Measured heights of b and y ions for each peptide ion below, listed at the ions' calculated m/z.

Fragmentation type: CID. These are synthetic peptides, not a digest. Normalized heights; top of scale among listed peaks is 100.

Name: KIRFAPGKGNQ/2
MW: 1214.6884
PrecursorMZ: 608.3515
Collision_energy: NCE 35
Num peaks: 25
242.186 6 b2
252.132 1 y5++
261.119 1 y2
300.659 1 y6++
318.141 1 y3
336.177 1 y7++
357.227 2 b6++
398.287 2 b3
409.711 1 y8++
446.236 1 y4
478.295 3 b9++
503.257 4 y5
535.317 98 b10++
544.304 50 y10++
600.310 100 y6
616.393 28 b5
671.347 1 y7
713.446 4 b6
770.467 3 b7
818.416 1 y8
898.562 1 b8
955.584 13 b9
974.517 13 y9
1069.626 38 b10
1087.601 18 y10

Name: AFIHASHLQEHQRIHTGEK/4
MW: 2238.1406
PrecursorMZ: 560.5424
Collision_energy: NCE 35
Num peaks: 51
167.092 1 y3++
191.099 74 y5+++
219.113 76 b2
228.794 1 y6+++
235.132 6 b4++
276.155 2 y2
286.145 1 y5++
293.161 1 b8+++
314.166 5 b6++
323.514 3 y8+++
332.197 13 b3
333.177 8 y3
369.200 33 y9+++
382.696 23 b7++
412.214 4 y10+++
420.738 4 y7++
424.548 4 b11+++
434.225 14 y4
439.238 20 b8++
454.901 6 y11+++
467.234 3 b12+++
469.256 37 b4
492.595 99 y12+++
503.267 19 b9++
519.267 17 b13+++
538.282 30 y13+++
540.293 25 b5
553.297 32 y9++
567.788 20 b10++
571.283 5 y5
602.648 1 b15+++
617.818 50 y10++
627.325 5 b6
636.318 8 b11++
636.331 8 b16+++
636.658 8 y16+++
655.338 23 b17+++
684.367 9 y6
700.347 6 b12++
764.384 31 b7
806.919 8 y13++
840.469 2 y7
877.468 26 b8
885.953 100 y15++
903.469 7 b15++
968.527 2 y8
982.504 1 b17++
1134.569 2 b10
1234.629 1 y10
1271.628 1 b11
1362.687 1 y11

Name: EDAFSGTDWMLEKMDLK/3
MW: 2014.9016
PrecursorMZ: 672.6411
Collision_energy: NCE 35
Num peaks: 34
245.077 1 b2
260.197 3 y2
316.114 1 b3
317.683 1 y5++
375.224 1 y3
382.205 1 y6++
438.747 1 y7++
463.182 1 b4
504.267 3 y8++
506.264 1 y4
550.214 1 b5
597.307 4 y9++
607.236 2 b6
634.359 2 y5
654.820 30 y10++
705.344 6 y11++
733.855 54 y12++
755.830 1 b13++
763.402 1 y6
777.371 100 y13++
821.350 1 b14++
823.310 1 b8
850.905 16 y14++
876.486 1 y7
878.863 2 b15++
886.423 11 y15++
935.405 1 b16++
943.937 1 y16++
1007.526 1 y8
1009.390 1 b9
1140.430 1 b10
1193.606 1 y9
1253.514 1 b11
1382.557 1 b12

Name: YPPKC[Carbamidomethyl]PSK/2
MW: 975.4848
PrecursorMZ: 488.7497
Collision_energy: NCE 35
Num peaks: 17
147.113 1 y1
234.145 2 y2
261.123 15 b2
310.165 1 y5++
331.198 2 y3
358.176 1 b3
358.692 17 y6++
372.181 1 b6++
407.218 52 y7++
415.697 1 b7++
491.228 1 y4
619.323 3 y5
646.302 1 b5
716.376 100 y6
743.354 1 b6
813.429 3 y7
830.387 2 b7